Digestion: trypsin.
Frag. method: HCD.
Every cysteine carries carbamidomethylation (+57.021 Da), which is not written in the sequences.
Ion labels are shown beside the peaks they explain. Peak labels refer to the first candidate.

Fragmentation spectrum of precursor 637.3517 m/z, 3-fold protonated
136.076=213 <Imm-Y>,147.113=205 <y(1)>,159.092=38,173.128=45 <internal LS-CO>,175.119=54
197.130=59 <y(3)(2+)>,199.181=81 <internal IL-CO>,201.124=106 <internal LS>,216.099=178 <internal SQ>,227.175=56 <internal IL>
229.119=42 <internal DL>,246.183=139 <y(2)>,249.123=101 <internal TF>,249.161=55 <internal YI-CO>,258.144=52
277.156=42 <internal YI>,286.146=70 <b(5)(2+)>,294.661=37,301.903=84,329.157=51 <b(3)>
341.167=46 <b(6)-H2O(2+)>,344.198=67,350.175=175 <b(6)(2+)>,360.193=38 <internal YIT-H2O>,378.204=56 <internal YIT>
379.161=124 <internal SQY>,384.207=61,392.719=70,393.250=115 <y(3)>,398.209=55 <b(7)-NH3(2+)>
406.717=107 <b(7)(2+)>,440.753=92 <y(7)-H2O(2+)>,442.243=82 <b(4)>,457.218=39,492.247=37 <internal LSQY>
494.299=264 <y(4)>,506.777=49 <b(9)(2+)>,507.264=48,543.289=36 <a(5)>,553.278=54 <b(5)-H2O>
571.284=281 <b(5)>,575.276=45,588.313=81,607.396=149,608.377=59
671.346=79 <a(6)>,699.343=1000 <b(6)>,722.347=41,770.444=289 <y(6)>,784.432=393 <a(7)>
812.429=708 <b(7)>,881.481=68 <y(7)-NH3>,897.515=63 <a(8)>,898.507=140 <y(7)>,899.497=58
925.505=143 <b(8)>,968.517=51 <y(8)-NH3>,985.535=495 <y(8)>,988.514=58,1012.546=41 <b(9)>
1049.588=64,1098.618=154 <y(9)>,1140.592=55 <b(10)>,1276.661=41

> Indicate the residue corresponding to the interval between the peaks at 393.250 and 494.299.
That is a gap of 101.049, so it matches threonine (T) (residue mass 101.048).

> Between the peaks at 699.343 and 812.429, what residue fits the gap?
Spacing 113.086 -> leucine or isoleucine (L/I), residue mass 113.084.

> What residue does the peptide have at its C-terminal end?
Lysine, written K.

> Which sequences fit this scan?
GRDLEQILSQYITFVK
Confidence in the match: confident, 99%

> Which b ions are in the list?
b3, b4, b5, b6, b7, b8, b9 and b10.

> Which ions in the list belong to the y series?
y1, y2, y3, y4, y6, y7, y8 and y9.

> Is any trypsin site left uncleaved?
The sequence shows 1: after R2.

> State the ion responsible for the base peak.
Peak at m/z 699.343, assigned b(6): the first 6 residues (GRDLEQ), charge 1+.